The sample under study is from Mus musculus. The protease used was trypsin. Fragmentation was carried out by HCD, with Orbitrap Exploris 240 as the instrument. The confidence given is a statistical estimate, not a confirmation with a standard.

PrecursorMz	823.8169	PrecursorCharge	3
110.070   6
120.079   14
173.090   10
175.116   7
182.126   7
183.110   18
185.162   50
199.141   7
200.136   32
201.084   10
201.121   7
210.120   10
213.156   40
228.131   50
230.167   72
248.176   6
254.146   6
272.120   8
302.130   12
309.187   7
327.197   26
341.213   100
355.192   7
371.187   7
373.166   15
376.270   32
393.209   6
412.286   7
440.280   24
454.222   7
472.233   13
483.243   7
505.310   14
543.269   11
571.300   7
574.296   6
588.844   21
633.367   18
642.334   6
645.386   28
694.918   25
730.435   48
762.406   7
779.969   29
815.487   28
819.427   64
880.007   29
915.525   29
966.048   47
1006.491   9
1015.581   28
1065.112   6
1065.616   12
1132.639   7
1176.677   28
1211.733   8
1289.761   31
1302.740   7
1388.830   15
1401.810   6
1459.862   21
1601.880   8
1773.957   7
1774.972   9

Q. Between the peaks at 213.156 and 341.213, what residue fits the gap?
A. The separation is 128.057, consistent with glutamine (Q) at residue mass 128.059.

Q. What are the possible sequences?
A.
#1 IVQVVTAEAVAVLK[TMT6plex]GEQEK[TMT6plex] - 99%

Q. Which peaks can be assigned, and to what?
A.
376.270,y1 +K[TMT6plex]
505.310,y2 +E
633.367,y3 +Q
762.406,y4 +E
819.427,y5 +G
1176.677,y6 +K[TMT6plex]
588.844,y6++
1289.761,y7 +L
645.386,y7++
1388.830,y8 +V
694.918,y8++
1459.862,y9 +A
730.435,y9++
779.969,y10++ +V
815.487,y11++ +A
880.007,y12++ +E
915.525,y13++ +A
966.048,y14++ +T
1015.581,y15++ +V
1065.112,y16++ +V
213.156,b2 +IV
341.213,b3 +Q
440.280,b4 +V
185.162,a2
412.286,a4
173.090,internal-TA
183.110,internal-VT-H2O
199.141,internal-VV
200.136,internal-VQ-CO
201.084,internal-AE
201.121,internal-VT
228.131,internal-VQ
272.120,internal-AEA
302.130,internal-TAE
327.197,internal-VQV
371.187,internal-AEAV
373.166,internal-TAEA
230.167,tag ion
1065.616,y16++ iso1